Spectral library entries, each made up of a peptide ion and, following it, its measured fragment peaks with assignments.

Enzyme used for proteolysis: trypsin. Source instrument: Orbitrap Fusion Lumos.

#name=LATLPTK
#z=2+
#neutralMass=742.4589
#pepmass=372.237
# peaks
[104.0520] 3
[104.6309] 2
[110.0708] 3
[112.0873] 3
[116.0701] 2
[120.0806] 15
[129.1018] 8 y1-18
[130.0860] 9 y1-17
[136.0750] 4
[147.1124] 22 y1
[157.1337] 34 a2
[171.1126] 8 internal-PT-28
[173.1286] 3
[175.1182] 8
[178.1882] 5
[185.1280] 13 b2
[187.1439] 9
[199.1073] 9 internal-PT
[203.1382] 3
[212.9334] 6
[214.9278] 7
[216.8889] 5
[217.1184] 4
[238.9212] 3
[248.1601] 16 y2
[258.1465] 5
[267.1148] 4
[268.1646] 7 b3-18
[294.9539] 24
[327.2021] 17 y3-18
[345.2125] 100 y3
[364.4619] 4
[403.2202] 3
[448.2321] 4
[458.2976] 7 y4
[551.3193] 3
[559.3442] 12 y5
[590.0014] 4
[597.3274] 4
[611.2942] 4
[612.3781] 6
[630.3787] 16 y6
[677.5818] 4
[717.5894] 4
Reliability: 99%

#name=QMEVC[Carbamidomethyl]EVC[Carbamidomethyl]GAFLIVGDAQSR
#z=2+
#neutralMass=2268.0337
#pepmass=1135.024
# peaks
[101.0700] 2 a1
[102.0541] 5 imm E
[133.0428] 6 imm C(cam)
[167.0810] 13
[175.1185] 11 y1
[183.1115] 4
[184.1075] 10
[199.0702] 3
[200.1022] 2 internal-AQ
[211.1070] 2 internal-EV-18
[214.1004] 6
[215.0849] 8
[229.1173] 4 internal-EV
[232.1111] 9 a2
[242.0948] 10 b2-18
[242.1495] 2
[243.0789] 15 b2-17
[245.1244] 4 y2-17
[260.1062] 21 b2
[261.0858] 7
[262.1508] 6 y2
[289.0955] 6 internal-C[Carbamidomethyl]GA
[290.0795] 24 internal-C[Carbamidomethyl]E
[298.1378] 4
[313.1863] 2
[343.1456] 5
[344.1270] 3
[360.1557] 2 internal-MEV
[360.2007] 3
[361.1545] 4 a3
[371.1367] 26 b3-18
[372.1200] 27 b3-17
[388.1652] 3 internal-VC[Carbamidomethyl]GA
[389.1476] 60 b3
[390.2096] 6 y3
[425.1838] 3
[436.1614] 4 internal-C[Carbamidomethyl]GAF
[442.2112] 4
[443.1922] 11
[444.2090] 3
[453.1792] 4
[458.1673] 3
[461.2455] 81 y4
[470.2061] 12 b4-18
[471.1884] 26 b4-17
[488.2169] 14 b4
[500.1813] 4
[517.2048] 3
[518.1956] 4
[539.2272] 3
[540.2152] 8
[549.1669] 3
[549.2495] 5
[558.2548] 2
[559.2447] 2 y5-17
[576.2709] 7 y5
[616.2666] 5 y6-17
[630.2393] 4 b5-18
[631.2227] 7 b5-17
[633.2931] 52 y6
[648.2346] 2
[649.2371] 3
[662.3290] 2
[669.2487] 3
[677.2411] 5
[685.3593] 7
[715.3366] 2 y7-17
[732.3621] 58 y7
[759.2773] 6 b6-18
[760.2602] 11 b6-17
[776.3019] 2
[777.2875] 6 b6
[828.4249] 2 y8-17
[831.3474] 2
[845.4481] 40 y8
[858.3435] 4 b7-18
[859.3361] 6 b7-17
[876.3566] 3 b7
[958.5308] 34 y9
[992.7850] 2
[1024.5190] 11
[1105.5941] 39 y10
[1106.1633] 2
[1127.0284] 5
[1176.6321] 10 y11
[1233.6541] 55 y12
[1362.0262] 1
[1375.6552] 10
[1393.6866] 100 y13
[1492.7566] 34 y14
[1494.7203] 6
[1603.7675] 2
[1621.8146] 6
[1622.8016] 9
[1691.8196] 2
[1781.8169] 27 y16
[1880.9229] 2
[1881.8787] 5
[1960.9718] 2
[2251.0215] 9
Reliability: 99%

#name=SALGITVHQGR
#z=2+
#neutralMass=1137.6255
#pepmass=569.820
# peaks
[110.0701] 3 imm H
[120.0805] 6
[129.1020] 4
[131.0813] 11 a2
[136.0755] 6
[143.1179] 5 internal-LG-28
[143.1279] 1
[147.1123] 2
[157.1322] 3 internal-AL-28
[158.0911] 1 y1-17
[159.0760] 14 b2
[159.1120] 2
[165.1020] 6
[171.1115] 3 internal-LG
[173.1270] 1
[174.0553] 3
[175.1180] 3 y1
[178.2137] 1
[185.1270] 3 internal-AL
[186.1224] 1
[187.1063] 2
[198.0847] 1
[204.1339] 15
[215.1381] 1 internal-IT
[216.0963] 1
[223.1077] 2
[227.1383] 6
[228.1385] 1
[232.1400] 8 y2
[240.0740] 1
[242.1489] 2 internal-ALG
[249.1310] 3
[254.1500] 4 b3-18
[270.1428] 2
[272.1602] 9 b3
[284.1588] 2
[298.6638] 2 y5^2+
[301.1854] 3 a4
[308.1216] 1
[311.1711] 6 b4-18
[329.1808] 24 b4
[340.2205] 2
[353.2173] 2
[359.1710] 2
[360.1988] 11 y3
[366.1429] 8
[385.2437] 2 internal-LGIT
[386.1829] 2
[387.1426] 7
[405.1737] 7
[412.2181] 3
[414.2696] 5 a5
[422.2042] 7
[423.1635] 5
[424.2543] 1 b5-18
[442.2646] 3 b5
[466.2411] 1 internal-TVHQ
[480.2267] 2 y4-17
[481.7769] 1 y9-18^2+
[482.2763] 2 y9-17^2+
[489.2357] 1
[497.2570] 33 y4
[511.2876] 2
[525.3054] 2 b6-18
[533.2495] 3
[534.2350] 6
[543.3078] 1 b6
[551.2592] 27
[560.8135] 2 parent-18^2+
[561.3075] 2 parent-17^2+
[579.3092] 1
[593.2494] 1
[596.3244] 23 y5
[604.2700] 1
[650.2862] 2
[653.3522] 2
[678.7957] 2
[680.3455] 4 y6-17
[697.3725] 100 y6
[711.3536] 1
[741.3234] 2
[785.4385] 2
[810.4574] 26 y7
[849.4534] 1
[849.4599] 3 y8-18
[850.4500] 4 y8-17
[855.3816] 1
[867.4769] 100 y8
[871.3771] 2
[980.5616] 44 y9
[1051.6002] 5 y10
[1186.4779] 5
Reliability: 99%

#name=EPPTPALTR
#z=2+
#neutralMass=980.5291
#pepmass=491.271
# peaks
[102.0547] 1 a1
[104.0523] 3
[110.0708] 1
[114.4012] 1
[116.2321] 1
[120.0804] 3
[129.1018] 4
[130.0856] 1
[139.6783] 1
[147.1125] 2
[150.3652] 1
[155.1174] 1
[159.0915] 2
[169.0969] 2 internal-PA
[170.0602] 2
[171.1127] 27
[175.1186] 4 y1
[181.0967] 21
[182.4965] 1
[199.1072] 26 a2
[209.0918] 23 b2-18
[227.1023] 3 b2
[276.1670] 5 y2
[284.1720] 2
[306.1445] 3 b3-18
[307.1436] 3
[310.3723] 2
[310.4241] 1
[389.2514] 6 y3
[392.1470] 2
[420.2269] 2
[425.7430] 3
[460.2890] 5 y4
[540.3160] 3 y5-17
[557.3391] 100 y5
[589.2137] 1
[624.3776] 2
[658.3871] 10 y6
[668.3740] 4
[737.4282] 8 y7-18
[755.4397] 76 y7
[777.4144] 2
[852.4910] 10 y8
Reliability: 99%

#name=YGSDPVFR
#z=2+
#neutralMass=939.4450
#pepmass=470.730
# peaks
[119.0484] 3
[129.1018] 1
[136.0755] 77 imm Y
[147.0431] 2
[148.0750] 4
[155.1166] 1
[158.0917] 1 y1-17
[167.1170] 1
[169.1326] 2 internal-PV-28
[172.0708] 1
[175.1185] 6 y1
[186.0860] 1
[193.0970] 9 a2
[197.1273] 2 internal-PV
[221.0914] 16 b2
[242.0769] 1
[243.1074] 2
[251.1744] 3
[285.1556] 2
[285.1985] 1
[286.1573] 3
[305.1613] 3 y2-17
[308.1231] 3 b3
[311.1708] 1
[312.1755] 4
[313.2331] 2
[322.1871] 3 y2
[329.1990] 1
[357.1975] 3
[380.1911] 1 y7-18^2+
[382.2122] 1
[385.2174] 8
[405.1375] 2 b4-18
[421.2552] 4 y3
[423.1519] 1 b4
[425.2586] 2
[501.2830] 4 y4-17
[518.3077] 100 y4
[633.3320] 6 y5
[720.3683] 14 y6
[759.3784] 4 y7-18
[777.3880] 41 y7
Reliability: 99%